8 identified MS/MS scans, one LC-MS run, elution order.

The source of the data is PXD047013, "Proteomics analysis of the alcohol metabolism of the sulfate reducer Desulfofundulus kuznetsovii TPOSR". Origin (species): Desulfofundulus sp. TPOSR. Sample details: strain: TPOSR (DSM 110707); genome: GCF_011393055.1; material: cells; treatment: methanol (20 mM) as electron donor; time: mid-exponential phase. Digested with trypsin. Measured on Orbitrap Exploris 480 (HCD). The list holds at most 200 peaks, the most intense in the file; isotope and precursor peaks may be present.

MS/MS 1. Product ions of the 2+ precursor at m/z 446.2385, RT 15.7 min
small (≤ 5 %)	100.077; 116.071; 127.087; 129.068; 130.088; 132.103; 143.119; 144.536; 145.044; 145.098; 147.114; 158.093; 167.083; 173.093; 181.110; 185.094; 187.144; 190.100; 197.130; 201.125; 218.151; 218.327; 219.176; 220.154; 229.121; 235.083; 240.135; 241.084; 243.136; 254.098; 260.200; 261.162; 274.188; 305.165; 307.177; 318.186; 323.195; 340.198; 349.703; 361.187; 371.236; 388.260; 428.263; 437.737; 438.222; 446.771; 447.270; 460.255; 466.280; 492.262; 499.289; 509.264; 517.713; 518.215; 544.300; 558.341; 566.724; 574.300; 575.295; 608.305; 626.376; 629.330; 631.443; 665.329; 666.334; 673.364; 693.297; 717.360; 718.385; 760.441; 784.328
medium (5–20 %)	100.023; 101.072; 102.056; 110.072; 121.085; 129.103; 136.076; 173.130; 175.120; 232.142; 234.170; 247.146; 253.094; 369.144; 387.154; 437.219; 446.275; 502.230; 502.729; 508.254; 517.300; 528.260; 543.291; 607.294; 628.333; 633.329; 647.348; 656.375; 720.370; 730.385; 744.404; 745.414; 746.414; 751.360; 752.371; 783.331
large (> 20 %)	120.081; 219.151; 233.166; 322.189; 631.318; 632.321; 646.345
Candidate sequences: {"FIGNVEGR": "90%"}
Modifications: none; Chemical formula: C39H62N12O12; Share of listed intensity explained: 34%; Bonds covered: 7 of 7
Annotation: 102.056 is immonium E | 120.081 is immonium F | 121.085 is immonium F isotope | 158.093 is y1-NH3 | 175.120 is y1 | 232.142 is y2 | 233.166 is a2 | 234.170 is a2 isotope | 261.162 is b2 | 318.186 is b3 | 361.187 is y3 | 460.255 is y4 | 574.300 is y5 | 631.318 is y6 | 632.321 is y6 isotope | 633.329 is y6 2nd isotope | 717.360 is b7 | 744.404 is y7

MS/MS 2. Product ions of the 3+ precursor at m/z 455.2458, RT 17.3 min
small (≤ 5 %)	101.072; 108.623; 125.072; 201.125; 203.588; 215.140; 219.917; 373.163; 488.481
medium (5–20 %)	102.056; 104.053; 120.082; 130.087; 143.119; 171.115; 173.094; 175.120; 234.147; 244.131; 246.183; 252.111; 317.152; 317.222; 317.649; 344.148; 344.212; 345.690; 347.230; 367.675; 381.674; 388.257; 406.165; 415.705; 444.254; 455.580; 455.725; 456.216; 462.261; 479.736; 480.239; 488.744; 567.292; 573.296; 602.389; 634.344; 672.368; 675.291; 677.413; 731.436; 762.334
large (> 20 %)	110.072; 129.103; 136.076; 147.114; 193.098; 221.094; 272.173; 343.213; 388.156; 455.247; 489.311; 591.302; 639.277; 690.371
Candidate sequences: {"HMHLNEITAAVK": "99%"}
Modifications: none; Chemical formula: C59H98N18O17S; Share of listed intensity explained: 34%; Bonds covered: 8 of 11
Annotation: 102.056 is immonium E | 104.053 is immonium M | 110.072 is immonium H | 129.103 is y1-H2O | 130.087 is y1-NH3 | 147.114 is y1 | 203.588 is b3^2+ | 244.131 is TAA internal | 246.183 is y2 | 317.152 is b5^2+ | 317.222 is y3 | 373.163 is b6-NH3^2+ | 381.674 is b6^2+ | 388.156 is b3-H2O | 388.257 is y4 | 406.165 is b3 | 455.247 is precursor^3+ | 455.580 is precursor^3+ isotope | 479.736 is b8-H2O^2+ | 480.239 is b8-H2O^2+ isotope | 488.744 is b8^2+ | 489.311 is y5 | 602.389 is y6 | 731.436 is y7 | 762.334 is b6

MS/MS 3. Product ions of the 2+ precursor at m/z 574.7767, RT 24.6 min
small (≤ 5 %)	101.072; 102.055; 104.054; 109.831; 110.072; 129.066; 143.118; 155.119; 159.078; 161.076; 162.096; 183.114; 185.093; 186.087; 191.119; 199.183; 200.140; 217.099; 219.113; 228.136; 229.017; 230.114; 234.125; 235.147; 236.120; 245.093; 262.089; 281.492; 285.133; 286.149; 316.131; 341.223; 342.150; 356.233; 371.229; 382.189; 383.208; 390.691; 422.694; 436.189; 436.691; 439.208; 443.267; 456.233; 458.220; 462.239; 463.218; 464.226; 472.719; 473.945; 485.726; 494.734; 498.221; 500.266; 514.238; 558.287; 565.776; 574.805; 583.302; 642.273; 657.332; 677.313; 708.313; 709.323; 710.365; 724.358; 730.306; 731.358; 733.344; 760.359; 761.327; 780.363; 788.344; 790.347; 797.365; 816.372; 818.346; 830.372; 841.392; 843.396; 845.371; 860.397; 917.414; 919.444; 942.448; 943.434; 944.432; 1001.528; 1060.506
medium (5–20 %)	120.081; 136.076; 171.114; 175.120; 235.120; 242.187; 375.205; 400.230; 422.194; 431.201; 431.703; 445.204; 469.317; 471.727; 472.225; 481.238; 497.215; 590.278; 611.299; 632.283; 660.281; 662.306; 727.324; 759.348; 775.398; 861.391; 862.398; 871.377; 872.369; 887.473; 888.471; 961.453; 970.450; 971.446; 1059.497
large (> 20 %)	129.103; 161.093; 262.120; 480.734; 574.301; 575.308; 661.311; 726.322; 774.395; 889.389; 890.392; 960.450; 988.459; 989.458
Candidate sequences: {"GATPHFDYVAA": "99%"}
Modifications: none; Chemical formula: C53H73N13O16; Share of listed intensity explained: 46%; Bonds covered: 8 of 10
Annotation: 101.072 is a2 | 110.072 is immonium H | 120.081 is immonium F | 129.066 is b2 | 136.076 is immonium Y | 143.118 is VA-CO internal | 161.093 is y2 | 162.096 is y2 isotope | 171.114 is VA internal | 230.114 is b3 | 235.120 is PH internal | 382.189 is PHF internal | 436.189 is b8-H2O^2+ | 436.691 is b8-H2O^2+ isotope | 445.204 is b8^2+ | 464.226 is b5 | 485.726 is b9-H2O^2+ | 494.734 is b9^2+ | 497.215 is PHFD internal | 498.221 is PHFD internal isotope | 565.776 is precursor-H2O^2+ | 583.302 is a6 | 611.299 is b6 | 660.281 is PHFDY internal | 708.313 is b7-H2O | 709.323 is b7-H2O isotope | 726.322 is b7 | 727.324 is b7 isotope | 759.348 is PHFDYV internal | 760.359 is PHFDYV internal isotope | 861.391 is a8 | 862.398 is a8 isotope | 871.377 is b8-H2O | 889.389 is b8 | 890.392 is b8 isotope | 919.444 is y8 | 970.450 is b9-H2O | 971.446 is b9-H2O isotope | 988.459 is b9 | 989.458 is b9 isotope | 1059.497 is b10 | 1060.506 is b10 isotope

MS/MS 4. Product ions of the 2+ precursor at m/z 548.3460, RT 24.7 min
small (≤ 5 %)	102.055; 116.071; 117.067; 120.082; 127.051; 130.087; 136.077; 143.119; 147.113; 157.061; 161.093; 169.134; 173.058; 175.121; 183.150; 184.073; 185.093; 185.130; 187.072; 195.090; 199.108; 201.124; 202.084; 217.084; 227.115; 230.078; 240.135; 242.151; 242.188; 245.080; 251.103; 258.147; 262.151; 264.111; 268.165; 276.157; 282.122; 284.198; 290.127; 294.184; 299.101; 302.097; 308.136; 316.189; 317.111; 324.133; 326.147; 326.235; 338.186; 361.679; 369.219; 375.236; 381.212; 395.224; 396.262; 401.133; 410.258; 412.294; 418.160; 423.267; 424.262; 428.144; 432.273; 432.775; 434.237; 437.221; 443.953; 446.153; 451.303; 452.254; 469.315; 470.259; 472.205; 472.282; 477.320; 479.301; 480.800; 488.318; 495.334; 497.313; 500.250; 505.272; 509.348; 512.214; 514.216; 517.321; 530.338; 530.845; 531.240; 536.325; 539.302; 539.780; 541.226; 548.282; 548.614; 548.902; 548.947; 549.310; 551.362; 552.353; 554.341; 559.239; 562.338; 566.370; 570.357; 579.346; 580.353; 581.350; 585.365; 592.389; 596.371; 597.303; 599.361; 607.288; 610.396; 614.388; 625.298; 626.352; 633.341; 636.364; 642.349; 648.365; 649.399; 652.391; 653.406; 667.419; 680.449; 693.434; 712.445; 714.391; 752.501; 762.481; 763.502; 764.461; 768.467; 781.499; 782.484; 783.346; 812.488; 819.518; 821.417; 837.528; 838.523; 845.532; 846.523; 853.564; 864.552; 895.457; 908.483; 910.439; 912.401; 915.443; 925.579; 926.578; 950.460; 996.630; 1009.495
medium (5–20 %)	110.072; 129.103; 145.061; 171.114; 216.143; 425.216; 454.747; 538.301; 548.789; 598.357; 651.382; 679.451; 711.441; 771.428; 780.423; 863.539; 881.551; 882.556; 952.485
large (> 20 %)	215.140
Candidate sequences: {"VALKGPITTPV": "98%"}
Modifications: none; Chemical formula: C51H90N12O14; Share of listed intensity explained: 35%; Bonds covered: 8 of 10
Annotation: 143.119 is a2 | 171.114 is b2 | 215.140 is y2 | 216.143 is y2 isotope | 268.165 is GPI internal | 284.198 is b3 | 316.189 is y3 | 396.262 is LKGP internal | 412.294 is b4 | 432.273 is b9-H2O^2+ | 432.775 is b9-H2O^2+ isotope | 451.303 is b5-H2O | 469.315 is b5 | 480.800 is b10-H2O^2+ | 566.370 is b6 | 679.451 is b7 | 680.449 is b7 isotope | 762.481 is b8-H2O | 812.488 is y8 | 863.539 is b9-H2O | 881.551 is b9 | 882.556 is b9 isotope | 925.579 is y9 | 926.578 is y9 isotope

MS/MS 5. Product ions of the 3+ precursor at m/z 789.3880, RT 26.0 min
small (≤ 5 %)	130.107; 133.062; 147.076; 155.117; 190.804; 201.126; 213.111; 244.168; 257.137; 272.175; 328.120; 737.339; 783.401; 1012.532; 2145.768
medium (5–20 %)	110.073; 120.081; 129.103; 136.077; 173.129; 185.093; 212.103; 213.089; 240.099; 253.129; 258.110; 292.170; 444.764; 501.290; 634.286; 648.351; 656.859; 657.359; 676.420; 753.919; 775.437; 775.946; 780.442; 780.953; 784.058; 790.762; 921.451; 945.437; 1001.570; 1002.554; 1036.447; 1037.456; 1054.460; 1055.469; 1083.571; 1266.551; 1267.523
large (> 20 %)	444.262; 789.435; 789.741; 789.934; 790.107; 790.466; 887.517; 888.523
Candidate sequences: {"EQYKGMTTDPDVNPNYIRPK": "90%"}
Modifications: none; Chemical formula: C103H160N28O34S; Share of listed intensity explained: 40%; Bonds covered: 8 of 19
Annotation: 129.103 is y1-H2O | 130.107 is y1-H2O isotope | 136.077 is immonium Y | 185.093 is DP-CO internal | 212.103 is NP internal | 213.089 is DP internal | 240.099 is b2-H2O | 244.168 is y2 | 258.110 is b2 | 292.170 is YK internal | 444.262 is y7^2+ | 444.764 is y7^2+ isotope | 501.290 is y8^2+ | 648.351 is y11-NH3^2+ | 656.859 is y11^2+ | 657.359 is y11^2+ isotope | 676.420 is y5 | 737.339 is b6 | 887.517 is y7 | 888.523 is y7 isotope | 1001.570 is y8 | 1036.447 is b9-H2O | 1037.456 is b9-H2O isotope | 1054.460 is b9 | 1055.469 is b9 isotope | 1266.551 is b11

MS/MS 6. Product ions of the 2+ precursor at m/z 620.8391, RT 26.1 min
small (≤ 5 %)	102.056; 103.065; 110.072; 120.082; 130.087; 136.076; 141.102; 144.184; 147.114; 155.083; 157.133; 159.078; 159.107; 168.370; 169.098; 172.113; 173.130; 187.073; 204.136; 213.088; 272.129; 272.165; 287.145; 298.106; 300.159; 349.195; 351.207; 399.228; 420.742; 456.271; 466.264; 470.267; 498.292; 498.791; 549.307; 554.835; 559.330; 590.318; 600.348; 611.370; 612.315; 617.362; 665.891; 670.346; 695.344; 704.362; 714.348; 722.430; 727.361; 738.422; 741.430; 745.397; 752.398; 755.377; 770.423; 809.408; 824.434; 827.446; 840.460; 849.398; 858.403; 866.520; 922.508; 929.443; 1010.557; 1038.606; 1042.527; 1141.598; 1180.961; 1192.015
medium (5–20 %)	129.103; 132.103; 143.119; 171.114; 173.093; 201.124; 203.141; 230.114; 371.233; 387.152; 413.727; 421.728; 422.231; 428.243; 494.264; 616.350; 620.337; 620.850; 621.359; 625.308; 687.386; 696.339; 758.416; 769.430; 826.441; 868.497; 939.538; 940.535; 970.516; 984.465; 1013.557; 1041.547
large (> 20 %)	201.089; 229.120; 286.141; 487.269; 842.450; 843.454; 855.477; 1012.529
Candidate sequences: {"VEGLPEGPIMAK": "99%"}
Modifications: none; Chemical formula: C55H93N13O17S; Share of listed intensity explained: 39%; Bonds covered: 9 of 11
Annotation: 102.056 is immonium E | 129.103 is y1-H2O | 130.087 is y1-NH3 | 147.114 is y1 | 201.124 is a2 | 229.120 is b2 | 286.141 is b3 | 287.145 is b3 isotope | 300.159 is EGL internal | 349.195 is y3 | 371.233 is a4 | 399.228 is b4 | 421.728 is y8^2+ | 422.231 is y8^2+ isotope | 494.264 is PEGPI internal | 559.330 is y5 | 616.350 is y6 | 625.308 is PEGPIM internal | 745.397 is y7 | 824.434 is y8-H2O | 842.450 is y8 | 843.454 is y8 isotope | 1141.598 is y11

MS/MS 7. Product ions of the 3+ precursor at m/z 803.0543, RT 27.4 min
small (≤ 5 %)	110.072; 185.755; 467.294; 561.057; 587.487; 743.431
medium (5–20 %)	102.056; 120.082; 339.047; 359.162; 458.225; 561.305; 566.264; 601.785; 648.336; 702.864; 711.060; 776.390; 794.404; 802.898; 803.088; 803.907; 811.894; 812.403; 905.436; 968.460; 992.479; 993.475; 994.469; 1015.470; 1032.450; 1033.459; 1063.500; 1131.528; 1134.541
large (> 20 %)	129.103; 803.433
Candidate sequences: {"ATGEVSAASQ(deam)EVAAAASEQSGTVER": "85%", "ATGEVSAASQEVAAAASEQSGTVER selected as M+1": "5%"}
Either deamidation, or the instrument picked a heavier isotope.
Modifications: deamidation on Q10; Chemical formula: C96H159N29O43; Share of listed intensity explained: 31%; Bonds covered: 11 of 24
Annotation under the best match: 102.056 is immonium E | 359.162 is b4 | 458.225 is b5 | 561.305 is y5 | 648.336 is y6 | 776.390 is y7 | 905.436 is y8 | 992.479 is y9 | 993.475 is y9 isotope | 1032.450 is b11 | 1033.459 is b11 isotope | 1063.500 is y10 | 1131.528 is b12 | 1134.541 is y11

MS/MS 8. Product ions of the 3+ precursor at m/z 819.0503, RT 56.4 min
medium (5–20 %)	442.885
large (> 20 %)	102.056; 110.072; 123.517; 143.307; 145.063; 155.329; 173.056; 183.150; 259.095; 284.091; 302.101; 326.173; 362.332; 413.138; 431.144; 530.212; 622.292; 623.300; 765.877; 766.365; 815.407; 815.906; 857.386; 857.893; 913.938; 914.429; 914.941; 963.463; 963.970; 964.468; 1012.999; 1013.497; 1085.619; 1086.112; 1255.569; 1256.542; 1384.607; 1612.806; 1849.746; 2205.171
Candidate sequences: {"DGEEVVITDLEHMLDHPLDMF": "90%"}
Modifications: none; Chemical formula: C107H163N25O37S2; Share of listed intensity explained: 64%; Bonds covered: 9 of 20
Annotation: 102.056 is immonium E | 110.072 is immonium H | 145.063 is a2 | 173.056 is b2 | 259.095 is EE internal | 284.091 is b3-H2O | 302.101 is b3 | 326.173 is PLD internal | 413.138 is b4-H2O | 431.144 is b4 | 530.212 is b5 | 622.292 is y5 | 623.300 is y5 isotope | 857.386 is y14^2+ | 857.893 is y14^2+ isotope | 913.938 is y15^2+ | 963.463 is y16^2+ | 963.970 is y16^2+ isotope | 964.468 is y16^2+ 2nd isotope | 1012.999 is y17^2+ | 1013.497 is y17^2+ isotope | 1255.569 is y10 | 1384.607 is y11